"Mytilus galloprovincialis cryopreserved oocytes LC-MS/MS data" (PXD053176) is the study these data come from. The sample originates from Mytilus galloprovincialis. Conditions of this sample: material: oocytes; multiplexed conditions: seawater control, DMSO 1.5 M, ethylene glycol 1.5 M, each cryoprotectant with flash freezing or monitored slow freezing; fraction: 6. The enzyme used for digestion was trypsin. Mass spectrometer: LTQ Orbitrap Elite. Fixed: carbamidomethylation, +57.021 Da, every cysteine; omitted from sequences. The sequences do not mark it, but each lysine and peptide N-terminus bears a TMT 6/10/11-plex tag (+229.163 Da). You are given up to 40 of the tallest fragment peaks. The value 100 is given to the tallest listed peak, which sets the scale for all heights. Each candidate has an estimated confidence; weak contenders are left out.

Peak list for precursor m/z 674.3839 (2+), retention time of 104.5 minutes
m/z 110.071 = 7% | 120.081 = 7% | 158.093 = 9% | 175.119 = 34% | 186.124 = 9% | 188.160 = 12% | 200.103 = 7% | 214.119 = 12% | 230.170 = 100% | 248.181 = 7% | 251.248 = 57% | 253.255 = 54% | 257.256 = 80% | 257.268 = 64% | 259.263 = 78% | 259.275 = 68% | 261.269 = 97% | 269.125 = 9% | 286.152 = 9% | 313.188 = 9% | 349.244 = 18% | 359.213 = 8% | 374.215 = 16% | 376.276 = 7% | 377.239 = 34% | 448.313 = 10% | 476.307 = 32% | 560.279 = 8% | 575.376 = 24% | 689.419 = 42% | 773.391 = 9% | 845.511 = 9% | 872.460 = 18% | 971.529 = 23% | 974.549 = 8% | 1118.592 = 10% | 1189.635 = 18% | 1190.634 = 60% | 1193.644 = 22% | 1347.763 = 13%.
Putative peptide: FVVNVGEAQR, 0.99
Elemental formula: C57[13C]4H99N16[15N]O17
Matched intensity: 39%
Bond coverage: 8 of 9
Source protein: Contactin associated protein-like 2 (MGAL_10B056265, A0A8B6CA87)
Location: 158-167
Taxon: Mytilus galloprovincialis
Measured neutral mass: 1346.753 Da
Ion assignments: 175.12: y1; 374.22: y3; 560.28: y5; 773.39: y7; 872.46: y8; 971.53: y9; 377.24: b1; 476.31: b2; 575.38: b3; 689.42: b4; 845.51: b6; 974.55: b7; 158.09: y1-NH3; 286.15: y2-NH3; 349.24: a1; 448.31: a2; 1347.76: precursor; 313.19: int. VVN; 120.08: immonium F; 230.17: cleaved tag